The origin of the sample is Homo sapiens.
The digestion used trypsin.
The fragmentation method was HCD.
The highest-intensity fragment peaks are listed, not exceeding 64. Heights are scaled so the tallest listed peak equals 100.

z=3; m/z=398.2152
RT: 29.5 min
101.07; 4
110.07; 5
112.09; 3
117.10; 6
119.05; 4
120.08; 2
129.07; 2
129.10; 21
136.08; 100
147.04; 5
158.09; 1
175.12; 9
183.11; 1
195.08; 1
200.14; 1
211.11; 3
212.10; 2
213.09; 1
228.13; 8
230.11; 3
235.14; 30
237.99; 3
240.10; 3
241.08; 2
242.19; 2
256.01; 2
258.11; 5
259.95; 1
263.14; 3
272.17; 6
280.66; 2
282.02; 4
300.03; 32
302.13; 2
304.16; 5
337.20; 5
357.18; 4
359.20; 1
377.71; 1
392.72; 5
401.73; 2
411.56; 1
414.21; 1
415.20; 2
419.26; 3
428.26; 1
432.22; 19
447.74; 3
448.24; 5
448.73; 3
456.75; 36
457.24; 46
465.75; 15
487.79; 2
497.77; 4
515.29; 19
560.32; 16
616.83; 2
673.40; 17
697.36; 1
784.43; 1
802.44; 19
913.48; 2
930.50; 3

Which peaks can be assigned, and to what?
imm. Q (101.07) | imm. R-NH3 (112.09) | imm. Y (136.08) | y1-NH3 (158.09) | y1 (175.12) | int VQ-CO (200.14) | int VQ (228.13) | int QE-CO (230.11) | a2 (235.14) | int QE-H2O (240.10) | int LK (242.19) | int QE (258.11) | b2 (263.14) | y4++ (280.66) | y2 (304.16) | y5++ (337.20) | int VQE (357.18) | y6-H2O++ (392.72) | y6++ (401.73) | y3-H2O (414.21) | y3-NH3 (415.20) | y3 (432.22) | y7-H2O++ (456.75) | y7-NH3++ (457.24) | y7++ (465.75) | y8++ (515.29) | y4 (560.32) | y5 (673.40) | y6-H2O (784.43) | y6 (802.44) | y7-NH3 (913.48) | y7 (930.50)

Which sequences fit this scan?
YVQELKQER [secure]

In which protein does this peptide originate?
Formin-binding protein 1 (FNBP1, Q96RU3), residues 105 to 113.

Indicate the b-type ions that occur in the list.
b2.

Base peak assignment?
What appears at m/z 136.08 is imm. Y, namely the immonium ion of tyrosine.

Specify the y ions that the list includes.
y1, y2, y3, y4, y5, y6, y7 and y8.